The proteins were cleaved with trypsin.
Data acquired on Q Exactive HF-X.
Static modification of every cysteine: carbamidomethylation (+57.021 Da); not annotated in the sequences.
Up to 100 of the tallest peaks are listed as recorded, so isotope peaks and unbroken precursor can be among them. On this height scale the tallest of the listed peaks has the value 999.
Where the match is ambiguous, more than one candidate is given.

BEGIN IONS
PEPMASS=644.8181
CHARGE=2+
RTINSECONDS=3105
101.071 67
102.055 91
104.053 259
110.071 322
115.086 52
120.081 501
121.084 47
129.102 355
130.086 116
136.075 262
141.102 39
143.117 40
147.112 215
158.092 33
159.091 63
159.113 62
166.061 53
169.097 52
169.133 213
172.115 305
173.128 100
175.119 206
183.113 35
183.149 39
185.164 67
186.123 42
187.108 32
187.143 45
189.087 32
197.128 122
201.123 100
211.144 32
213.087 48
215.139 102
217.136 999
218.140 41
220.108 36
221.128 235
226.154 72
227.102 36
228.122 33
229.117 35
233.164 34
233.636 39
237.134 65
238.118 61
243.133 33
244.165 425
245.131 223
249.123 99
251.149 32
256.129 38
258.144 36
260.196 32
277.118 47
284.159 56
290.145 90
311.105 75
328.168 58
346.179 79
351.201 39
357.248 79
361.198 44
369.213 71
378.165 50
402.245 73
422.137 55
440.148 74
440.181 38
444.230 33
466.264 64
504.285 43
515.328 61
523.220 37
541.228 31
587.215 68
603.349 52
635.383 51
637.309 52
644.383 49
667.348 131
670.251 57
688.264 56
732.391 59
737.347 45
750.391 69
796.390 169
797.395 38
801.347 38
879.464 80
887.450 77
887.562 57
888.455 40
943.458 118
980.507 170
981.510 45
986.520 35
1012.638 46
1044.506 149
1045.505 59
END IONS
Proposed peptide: MLTFEYM(ox)IPK
Reliability: 0.99
Could also be: none found
Modifications: oxidation on M7; Monoisotopic mass: 1287.6243 Da; Intensity explained: 54%; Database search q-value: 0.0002; Neutral mass: 1287.622 Da; Residues whose order the peaks leave open: M1-L2
Matched peaks: 102.06 = immonium E | 104.05 = immonium M | 120.08 = immonium F | 121.08 = immonium F M+1 | 129.10 = y1-H2O | 130.09 = y1-NH3 | 136.08 = immonium Y | 147.11 = y1 | 217.14 = a2 | 218.14 = a2 M+1 | 226.15 = y2-H2O | 244.17 = y2 | 245.13 = b2 | 328.17 = b3-H2O | 346.18 = b3 | 357.25 = y3 | 378.17 = internal TFE | 422.14 = internal EYM(ox)-H2O | 440.15 = internal EYM(ox) | 440.18 = internal FEY | 504.29 = y4 | 541.23 = internal TFEY | 587.22 = internal FEYM(ox) | 603.35 = y5-CH4SO | 667.35 = y5 | 732.39 = y6-CH4SO | 796.39 = y6 | 797.40 = y6 M+1 | 879.46 = y7-CH4SO | 943.46 = y7 | 980.51 = y8-CH4SO | 981.51 = y8-CH4SO M+1 | 1044.51 = y8 | 1045.51 = y8 M+1
Probable second peptide in the scan: TSIVHLFEWR [z=2] - 175.12 = y1 | 189.09 = b2 | 361.20 = y2 | 637.31 = y4 | 750.39 = y5 | 887.45 = y6 | 986.52 = y7